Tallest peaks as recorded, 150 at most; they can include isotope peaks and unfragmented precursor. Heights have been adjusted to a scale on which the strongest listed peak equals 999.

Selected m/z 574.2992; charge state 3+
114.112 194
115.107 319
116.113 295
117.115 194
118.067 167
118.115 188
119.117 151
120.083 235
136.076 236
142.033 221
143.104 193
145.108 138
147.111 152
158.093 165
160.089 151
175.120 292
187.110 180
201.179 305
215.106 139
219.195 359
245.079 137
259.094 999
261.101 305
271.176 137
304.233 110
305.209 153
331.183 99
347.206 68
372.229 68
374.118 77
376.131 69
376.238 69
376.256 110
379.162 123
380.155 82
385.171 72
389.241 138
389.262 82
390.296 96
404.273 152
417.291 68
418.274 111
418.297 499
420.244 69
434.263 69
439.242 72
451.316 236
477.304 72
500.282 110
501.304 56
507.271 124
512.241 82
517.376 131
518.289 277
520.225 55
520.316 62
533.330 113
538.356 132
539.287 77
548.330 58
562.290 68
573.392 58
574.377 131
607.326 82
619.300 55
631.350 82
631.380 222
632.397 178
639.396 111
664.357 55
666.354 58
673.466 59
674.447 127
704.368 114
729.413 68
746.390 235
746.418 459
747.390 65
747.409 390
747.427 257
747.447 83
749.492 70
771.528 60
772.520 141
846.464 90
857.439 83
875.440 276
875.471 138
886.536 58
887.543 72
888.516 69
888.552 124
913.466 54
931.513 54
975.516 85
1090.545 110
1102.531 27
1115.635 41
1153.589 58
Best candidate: (+304.21)-LVDDVEDLETLR
Confidence: 99%
Modified residues: an iTRAQ 8-plex tag on the N-terminus; Molecular formula: C67[13C]7H125N18[15N]O27; Calculated mass: 1719.9197 Da; Mass error: -25.5 ppm; Matched intensity: 35%; Bond coverage: 9 of 11; Neutral mass: 1719.876 Da; Order not fixed by the main ion series: V2-D3, T10-L11
Assignments: 114.112 tag reporter, 115.107 tag reporter, 116.113 tag reporter, 117.115 tag reporter, 118.115 tag reporter, 119.117 tag reporter, 158.093 y1-NH3, 175.120 y1, 271.176 y2-NH3, 305.209 cleaved tag, 372.229 y3-NH3, 389.241 y3, 390.296 a1, 418.297 b1, 500.282 y4-H2O, 518.289 y4, 631.380 y5, 632.397 b3, 729.413 b4-H2O, 746.390 y6, 747.390 y6 isotope, 747.409 b4, 857.439 y7-H2O, 875.440 y7, 975.516 b6, 1090.545 b7

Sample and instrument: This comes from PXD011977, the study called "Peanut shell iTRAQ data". The sample was sourced from Arachis hypogaea. Sample details: run type: fraction series; material: shell; extract: high-pH reversed-phase peptide fraction; itraq channels: mixed treatment conditions. The proteins were cleaved with trypsin. Instrument | TripleTOF 5600.